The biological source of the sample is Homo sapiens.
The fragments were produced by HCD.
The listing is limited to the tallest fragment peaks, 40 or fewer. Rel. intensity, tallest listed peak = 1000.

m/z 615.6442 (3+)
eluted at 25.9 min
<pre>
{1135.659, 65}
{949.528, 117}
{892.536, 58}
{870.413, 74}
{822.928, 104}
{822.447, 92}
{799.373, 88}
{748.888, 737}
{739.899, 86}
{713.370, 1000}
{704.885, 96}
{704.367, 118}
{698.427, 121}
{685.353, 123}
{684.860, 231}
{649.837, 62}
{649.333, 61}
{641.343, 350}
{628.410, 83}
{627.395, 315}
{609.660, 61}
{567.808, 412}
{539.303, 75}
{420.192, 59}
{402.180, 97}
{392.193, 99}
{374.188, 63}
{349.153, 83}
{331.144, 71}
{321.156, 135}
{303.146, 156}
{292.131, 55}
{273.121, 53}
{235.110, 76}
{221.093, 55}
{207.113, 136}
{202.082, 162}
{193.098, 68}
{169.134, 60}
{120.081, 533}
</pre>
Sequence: GGSFAGSFGGAGGHAPGVARK
Probability correct: 99%
Close rivals: -
Matched intensity: 77%
Protein: Heterogeneous nuclear ribonucleoprotein M (HNRNPM, P52272)
Position in protein: 631-651
Peak labels: 627.395 is y6; 698.427 is y7; 949.528 is y10; 539.303 is y12++; 567.808 is y13++; 641.343 is y14++; 684.860 is y15++; 713.370 is y16++; 748.888 is y17++; 202.082 is b3; 349.153 is b4; 420.192 is b5; 704.367 is y16-H2O++; 331.144 is b4-H2O; 402.180 is b5-H2O; 321.156 is a4; 392.193 is a5; 207.113 is int SF-CO; 235.110 is int SF; 292.131 is int GSF; 120.081 is imm F